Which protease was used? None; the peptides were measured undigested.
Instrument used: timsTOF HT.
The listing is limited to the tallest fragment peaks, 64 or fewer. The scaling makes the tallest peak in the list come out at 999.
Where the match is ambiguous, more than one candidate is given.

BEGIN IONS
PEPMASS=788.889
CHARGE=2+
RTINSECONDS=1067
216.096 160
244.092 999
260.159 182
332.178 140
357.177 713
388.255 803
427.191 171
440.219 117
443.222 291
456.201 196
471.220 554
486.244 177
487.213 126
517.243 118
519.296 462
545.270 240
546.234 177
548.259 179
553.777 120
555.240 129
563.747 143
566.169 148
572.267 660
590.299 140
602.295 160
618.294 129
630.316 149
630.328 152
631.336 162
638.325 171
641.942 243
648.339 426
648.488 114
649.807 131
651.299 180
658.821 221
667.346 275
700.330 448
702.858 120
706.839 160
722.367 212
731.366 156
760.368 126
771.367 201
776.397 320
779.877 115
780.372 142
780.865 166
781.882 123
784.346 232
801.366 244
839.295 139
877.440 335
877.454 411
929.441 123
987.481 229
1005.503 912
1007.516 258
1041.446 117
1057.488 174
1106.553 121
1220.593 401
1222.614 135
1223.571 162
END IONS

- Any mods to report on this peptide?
  No modification to report.

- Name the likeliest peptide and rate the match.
  DQINTQTQEMKLQ
Certainty: very high

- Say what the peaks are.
  b2 at 244.092, y8 at 1005.503, y3 at 388.255, b3 at 357.177, b5 at 572.267, b4 at 471.220, y4 at 519.296, b6 at 700.330, y5 at 648.339, y10 at 1220.593, y7 at 877.440, y6 at 776.397, a4 at 443.222, y11++ at 667.346, b7 at 801.366, y9-NH3++ at 545.270, b7-NH3 at 784.346, y8-H2O at 987.481, y11-NH3++ at 658.821, y12-H2O++ at 722.367, y2 at 260.159, a2 at 216.096, y10-NH3++ at 602.295, b12-H2O++ at 706.839, y12++ at 731.366, y5-H2O at 630.328, parent-NH3++ at 780.372, b5-NH3 at 555.240, QTQE internal at 487.213, b8 at 929.441, y9 at 1106.553, y9++ at 553.777, QEMK internal at 517.243, b9-NH3 at 1041.446, parent-H2O++ at 779.877

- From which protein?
  Apolipoprotein A-IV (Apoa4, P06728), residues 144 to 156.